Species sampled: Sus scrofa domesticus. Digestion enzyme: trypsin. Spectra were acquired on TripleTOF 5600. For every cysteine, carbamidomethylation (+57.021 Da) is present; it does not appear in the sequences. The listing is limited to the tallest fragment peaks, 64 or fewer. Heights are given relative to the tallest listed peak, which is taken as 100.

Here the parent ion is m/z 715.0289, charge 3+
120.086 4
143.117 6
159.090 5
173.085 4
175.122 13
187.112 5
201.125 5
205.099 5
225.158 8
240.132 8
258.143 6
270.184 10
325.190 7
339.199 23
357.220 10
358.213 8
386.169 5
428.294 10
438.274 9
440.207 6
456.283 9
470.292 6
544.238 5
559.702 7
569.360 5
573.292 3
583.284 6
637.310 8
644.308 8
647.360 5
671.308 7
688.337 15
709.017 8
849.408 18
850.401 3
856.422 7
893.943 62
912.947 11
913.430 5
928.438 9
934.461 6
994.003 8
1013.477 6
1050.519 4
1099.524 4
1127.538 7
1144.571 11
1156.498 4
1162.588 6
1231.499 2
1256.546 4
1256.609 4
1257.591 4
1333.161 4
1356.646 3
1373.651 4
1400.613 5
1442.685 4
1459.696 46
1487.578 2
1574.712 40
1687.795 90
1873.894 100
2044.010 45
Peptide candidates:
#1 VGLSVIDWENWRPTWER | 99%
Formula: C99H143N27O27; Calculated monoisotopic mass: 2142.0647 Da; Mass error: +0.1 ppm; Cleavages seen: 11 of 16; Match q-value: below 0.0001; Source protein: Hyaluronidase (SPAM1, A0A8D0XRK2); Position in protein: 140-156; Protein's organism: Sus scrofa; Order not fixed by the main ion series: N10-R12, P13-E16
Assignments:
120.086 4 ?
143.117 6 ?
159.090 5 immonium W
173.085 4 ?
175.122 13 y1
187.112 5 ?
201.125 5 internal LS
205.099 5 ?
225.158 8 ?
240.132 8 ?
258.143 6 ?
270.184 10 b3
325.190 7 ?
339.199 23 b4-H2O
357.220 10 b4
358.213 8 ?
386.169 5 ?
428.294 10 ?
438.274 9 b5-H2O
440.207 6 ?
456.283 9 b5
470.292 6 ?
544.238 5 ?
559.702 7 ?
569.360 5 b6
573.292 3 ?
583.284 6 ?
637.310 8 y9++
644.308 8 ?
647.360 5 ?
671.308 7 y5-NH3
688.337 15 y5
709.017 8 prec-H2O+++
849.408 18 ?
850.401 3 ?
856.422 7 ?
893.943 62 y13++
912.947 11 ?
913.430 5 ?
928.438 9 y14-H2O++
934.461 6 ?
994.003 8 y15++
1013.477 6 y7-NH3
1050.519 4 ?
1099.524 4 ?
1127.538 7 y8-NH3
1144.571 11 y8
1156.498 4 ?
1162.588 6 ?
1231.499 2 ?
1256.546 4 ?
1256.609 4 ?
1257.591 4 ?
1333.161 4 ?
1356.646 3 ?
1373.651 4 ?
1400.613 5 ?
1442.685 4 y10-NH3
1459.696 46 y10
1487.578 2 ?
1574.712 40 y11
1687.795 90 y12
1873.894 100 y14
2044.010 45 y16